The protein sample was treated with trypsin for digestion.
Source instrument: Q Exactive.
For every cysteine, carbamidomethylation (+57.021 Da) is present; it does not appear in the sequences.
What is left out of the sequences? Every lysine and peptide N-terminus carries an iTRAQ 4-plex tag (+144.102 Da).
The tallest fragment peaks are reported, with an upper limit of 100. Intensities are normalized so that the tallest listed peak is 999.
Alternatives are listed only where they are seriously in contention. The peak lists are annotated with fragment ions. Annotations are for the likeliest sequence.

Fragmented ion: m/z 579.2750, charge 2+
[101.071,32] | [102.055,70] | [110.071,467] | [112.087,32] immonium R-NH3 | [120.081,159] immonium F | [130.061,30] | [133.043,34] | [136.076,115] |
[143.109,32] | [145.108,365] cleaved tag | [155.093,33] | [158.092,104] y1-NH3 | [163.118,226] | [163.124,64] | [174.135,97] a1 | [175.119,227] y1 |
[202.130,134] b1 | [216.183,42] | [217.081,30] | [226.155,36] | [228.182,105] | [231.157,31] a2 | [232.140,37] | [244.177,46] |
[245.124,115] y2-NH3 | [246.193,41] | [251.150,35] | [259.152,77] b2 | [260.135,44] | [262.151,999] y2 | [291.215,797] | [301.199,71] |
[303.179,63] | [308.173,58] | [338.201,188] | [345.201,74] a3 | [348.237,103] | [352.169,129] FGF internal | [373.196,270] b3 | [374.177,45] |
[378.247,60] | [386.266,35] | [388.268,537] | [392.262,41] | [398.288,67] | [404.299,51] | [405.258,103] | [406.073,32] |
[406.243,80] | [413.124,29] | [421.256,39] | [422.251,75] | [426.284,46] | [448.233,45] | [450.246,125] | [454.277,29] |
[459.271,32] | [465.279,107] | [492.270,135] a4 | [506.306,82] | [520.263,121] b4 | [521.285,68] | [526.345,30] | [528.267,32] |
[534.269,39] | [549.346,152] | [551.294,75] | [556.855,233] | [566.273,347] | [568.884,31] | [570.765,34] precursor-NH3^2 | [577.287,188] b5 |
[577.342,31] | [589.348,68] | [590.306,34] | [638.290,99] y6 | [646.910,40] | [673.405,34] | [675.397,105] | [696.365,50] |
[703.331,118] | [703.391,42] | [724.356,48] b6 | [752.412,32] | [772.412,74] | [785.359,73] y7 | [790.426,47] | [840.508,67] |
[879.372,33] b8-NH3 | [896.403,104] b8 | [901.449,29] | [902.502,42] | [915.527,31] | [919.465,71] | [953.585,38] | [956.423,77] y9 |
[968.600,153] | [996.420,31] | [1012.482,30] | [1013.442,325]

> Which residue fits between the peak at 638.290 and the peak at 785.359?
Observed difference: 147.069. Matching residue: phenylalanine (F). Residue mass: 147.068.

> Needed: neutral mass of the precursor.
With 1.00728 as the proton mass, (m/z − 1.00728) × 2 = 1156.535 Da.

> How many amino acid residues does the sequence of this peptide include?
It has 10 residues.

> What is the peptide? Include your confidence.
GGNFGFGDSR
Confidence in the match: 0.99

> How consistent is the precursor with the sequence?
The m/z calculates to 579.2764, so the error is -2.5 ppm.